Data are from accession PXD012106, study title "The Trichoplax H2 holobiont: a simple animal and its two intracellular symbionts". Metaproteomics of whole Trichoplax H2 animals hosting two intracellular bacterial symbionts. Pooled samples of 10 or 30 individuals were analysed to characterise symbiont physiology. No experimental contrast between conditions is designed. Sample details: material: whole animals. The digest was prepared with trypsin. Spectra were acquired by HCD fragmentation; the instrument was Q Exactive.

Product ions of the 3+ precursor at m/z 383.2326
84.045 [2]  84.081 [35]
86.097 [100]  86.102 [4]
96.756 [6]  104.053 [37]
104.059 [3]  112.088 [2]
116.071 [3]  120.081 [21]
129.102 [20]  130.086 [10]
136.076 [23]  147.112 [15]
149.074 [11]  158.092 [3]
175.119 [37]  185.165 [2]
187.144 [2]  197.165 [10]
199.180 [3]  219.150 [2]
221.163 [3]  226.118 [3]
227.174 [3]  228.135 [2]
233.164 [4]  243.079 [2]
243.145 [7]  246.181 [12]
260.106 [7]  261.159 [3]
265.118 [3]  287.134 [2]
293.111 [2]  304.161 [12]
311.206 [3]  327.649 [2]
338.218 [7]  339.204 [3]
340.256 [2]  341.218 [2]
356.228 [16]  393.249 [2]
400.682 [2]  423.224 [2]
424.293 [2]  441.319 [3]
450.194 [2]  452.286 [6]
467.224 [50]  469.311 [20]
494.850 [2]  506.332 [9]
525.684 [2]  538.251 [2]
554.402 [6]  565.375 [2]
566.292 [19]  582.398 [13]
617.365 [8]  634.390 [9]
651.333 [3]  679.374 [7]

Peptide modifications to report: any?
No reportable modification.

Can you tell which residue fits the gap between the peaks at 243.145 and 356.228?
The spacing comes out at 113.083. That corresponds to leucine or isoleucine (L/I), residue mass 113.084.

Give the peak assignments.
mz,ion
175.119,y_1
304.161,y_2
467.224,y_3
566.292,y_4
679.374,y_5
243.145,b_2
356.228,b_3
469.311,b_4
582.398,b_5
158.092,y_1-NH3
287.134,y_2-NH3
450.194,y_3-NH3
226.118,b_2-NH3
338.218,b_3-H2O
339.204,b_3-NH3
452.286,b_4-NH3
565.375,b_5-NH3
441.319,a_4
554.402,a_5
199.180,int. LI-CO
227.174,int. LI
228.135,int. NL
265.118,int. YE-CO
293.111,int. YE
341.218,int. NLI
84.045,imm. E-H2O
84.081,imm. K-NH3
86.097,imm. L/I
112.088,imm. R-NH3
136.076,imm. Y

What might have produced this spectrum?
KNLILVYER (0.99)

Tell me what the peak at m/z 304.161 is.
m/z 304.161 = y_2; the last 2 residues (ER), charge 1+.

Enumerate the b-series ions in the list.
b2, b3, b4 and b5.